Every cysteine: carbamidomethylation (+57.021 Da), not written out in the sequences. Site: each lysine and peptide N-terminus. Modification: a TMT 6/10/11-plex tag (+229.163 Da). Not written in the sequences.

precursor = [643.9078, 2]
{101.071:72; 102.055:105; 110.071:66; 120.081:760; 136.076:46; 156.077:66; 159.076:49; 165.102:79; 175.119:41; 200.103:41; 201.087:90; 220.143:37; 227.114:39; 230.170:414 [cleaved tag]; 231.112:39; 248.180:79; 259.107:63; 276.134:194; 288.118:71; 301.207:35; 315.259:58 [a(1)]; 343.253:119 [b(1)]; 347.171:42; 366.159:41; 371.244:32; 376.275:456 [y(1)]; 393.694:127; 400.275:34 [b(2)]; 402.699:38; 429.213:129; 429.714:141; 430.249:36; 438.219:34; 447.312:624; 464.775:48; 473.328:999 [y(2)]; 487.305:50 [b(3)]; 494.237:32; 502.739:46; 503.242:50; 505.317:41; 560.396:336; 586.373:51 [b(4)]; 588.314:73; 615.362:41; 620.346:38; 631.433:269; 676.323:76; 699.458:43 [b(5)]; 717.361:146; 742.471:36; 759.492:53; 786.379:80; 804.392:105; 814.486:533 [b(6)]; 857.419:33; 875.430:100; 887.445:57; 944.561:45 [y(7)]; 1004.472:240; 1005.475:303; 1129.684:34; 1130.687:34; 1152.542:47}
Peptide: IGSVIDPK [99%]
Chemical formula: C53[13C]8H105N11[15N]2O16
Calculated monoisotopic mass: 1285.8011 Da
Mass error: -0.1 ppm
Explained intensity: 34%
Cleavages seen: 7 of 7
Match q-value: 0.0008
Species: Oceanidesulfovibrio marinus
Neutral mass: 1285.801 Da
Order taken from the database: none

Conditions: The biological material was derived from Oceanidesulfovibrio marinus. The peptides result from digestion with trypsin. Recorded with HCD fragmentation (instrument: Q Exactive Plus).